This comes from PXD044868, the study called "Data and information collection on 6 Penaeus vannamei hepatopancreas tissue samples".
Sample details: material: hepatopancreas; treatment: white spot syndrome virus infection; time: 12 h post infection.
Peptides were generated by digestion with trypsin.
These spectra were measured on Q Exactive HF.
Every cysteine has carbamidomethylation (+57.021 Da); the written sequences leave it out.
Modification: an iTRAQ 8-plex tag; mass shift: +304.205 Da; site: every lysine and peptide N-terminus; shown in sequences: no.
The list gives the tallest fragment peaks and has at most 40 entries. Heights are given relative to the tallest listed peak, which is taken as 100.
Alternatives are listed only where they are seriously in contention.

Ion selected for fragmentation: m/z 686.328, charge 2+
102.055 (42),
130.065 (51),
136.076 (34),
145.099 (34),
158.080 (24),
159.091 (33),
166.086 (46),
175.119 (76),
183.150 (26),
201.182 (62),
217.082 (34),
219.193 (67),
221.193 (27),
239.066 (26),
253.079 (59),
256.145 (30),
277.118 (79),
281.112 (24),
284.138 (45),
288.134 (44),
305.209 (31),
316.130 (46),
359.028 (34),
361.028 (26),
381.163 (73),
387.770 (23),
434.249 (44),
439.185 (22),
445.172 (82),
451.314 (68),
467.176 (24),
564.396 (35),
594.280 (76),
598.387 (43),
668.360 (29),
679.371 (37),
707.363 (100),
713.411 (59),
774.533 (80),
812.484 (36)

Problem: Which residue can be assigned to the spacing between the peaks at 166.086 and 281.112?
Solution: For a gap of 115.026, the match is aspartate (D), with residue mass 115.027.

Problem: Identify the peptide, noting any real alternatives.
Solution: ECLPWTDF
Confidence in the match: 0.98

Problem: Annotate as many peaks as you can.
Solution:
y(1)	166.086
y(2)	281.112
b(1)	434.249
b(2)	594.280
b(3)	707.363
a(3)	679.371
immonium E	102.055
immonium W	159.091
intact tag	305.209

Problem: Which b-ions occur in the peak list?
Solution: b1, b2 and b3.

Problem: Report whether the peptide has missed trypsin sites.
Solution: Count: 0.